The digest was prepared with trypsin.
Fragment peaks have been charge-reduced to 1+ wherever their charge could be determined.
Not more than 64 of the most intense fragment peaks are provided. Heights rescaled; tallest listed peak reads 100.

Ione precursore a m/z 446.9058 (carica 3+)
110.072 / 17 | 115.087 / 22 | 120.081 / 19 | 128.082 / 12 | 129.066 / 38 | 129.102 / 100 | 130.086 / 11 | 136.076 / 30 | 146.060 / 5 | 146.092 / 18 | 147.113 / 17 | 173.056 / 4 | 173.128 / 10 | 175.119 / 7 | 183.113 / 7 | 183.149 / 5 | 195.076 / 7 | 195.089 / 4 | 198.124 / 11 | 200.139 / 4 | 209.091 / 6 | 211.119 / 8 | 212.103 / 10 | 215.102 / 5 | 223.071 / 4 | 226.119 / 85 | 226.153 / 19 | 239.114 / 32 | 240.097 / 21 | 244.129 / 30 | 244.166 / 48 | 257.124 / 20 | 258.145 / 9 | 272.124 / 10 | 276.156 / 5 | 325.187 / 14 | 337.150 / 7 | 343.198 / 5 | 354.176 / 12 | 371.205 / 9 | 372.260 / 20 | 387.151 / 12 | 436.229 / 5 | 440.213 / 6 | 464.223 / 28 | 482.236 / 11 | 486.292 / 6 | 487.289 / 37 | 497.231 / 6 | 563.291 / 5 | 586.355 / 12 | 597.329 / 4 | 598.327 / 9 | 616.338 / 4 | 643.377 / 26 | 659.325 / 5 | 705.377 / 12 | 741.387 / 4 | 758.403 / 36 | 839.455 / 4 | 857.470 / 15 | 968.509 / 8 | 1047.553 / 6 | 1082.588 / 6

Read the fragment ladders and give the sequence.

Since the precursor at m/z 446.9058 has charge 3+, its neutral mass is 1337.696 Da.

y series | from C-terminus | start H2O + H+ (19.018):
y1 147.113: +128.095 = K
y2 244.166: +97.053 = P
y3 372.260: +128.094 = K
y4 487.289: +115.029 = D
y5 586.355: +99.066 = V
y6 643.377: +57.022 = G
y7 758.403: +115.026 = possibly D
y8 857.470: +99.067 = V
y10 1082.588: +225.118 = a gap, perhaps P + Q
The gap from the last y ion to the whole peptide (MH+) is 256.11, which corresponds to possibly Q + Q

Take a proton (1.007) as the start and read the b series from the N-terminus:
b2 257.124: +256.117 = possibly Q + Q
b3 354.176: +97.052 = P
b4 482.236: +128.060 = Q

These steps get as far as [256.117]PQV[115.026]GVDKPK, leaving the gaps open.

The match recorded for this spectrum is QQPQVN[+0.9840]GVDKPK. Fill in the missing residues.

QQ accounts for the 256.117 gap (calc. 256.117).
N[+0.9840] accounts for the 115.026 gap (calc. 115.027).
Its calculated mass is 1337.694 Da, and the precursor gives 1337.696.

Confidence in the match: 99%
Matched peaks: 129.102 -> y1-H2O | 130.086 -> y1-NH3 | 147.113 -> y1 | 226.153 -> y2-H2O | 239.114 -> b2-H2O | 240.097 -> b2-NH3 | 244.166 -> y2 | 257.124 -> b2 | 272.124 -> internal VN[+0.9840]G | 325.187 -> internal PQV | 337.150 -> b3-NH3 | 343.198 -> internal VDK | 354.176 -> b3 | 372.260 -> y3 | 387.151 -> internal N[+0.9840]GVD | 440.213 -> internal PQVN[+0.9840] | 464.223 -> b4-H2O | 482.236 -> b4 | 487.289 -> y4 | 563.291 -> b5-H2O | 586.355 -> y5 | 643.377 -> y6 | 758.403 -> y7 | 839.455 -> y8-H2O | 857.470 -> y8 | 968.509 -> y9-NH3 | 1082.588 -> y10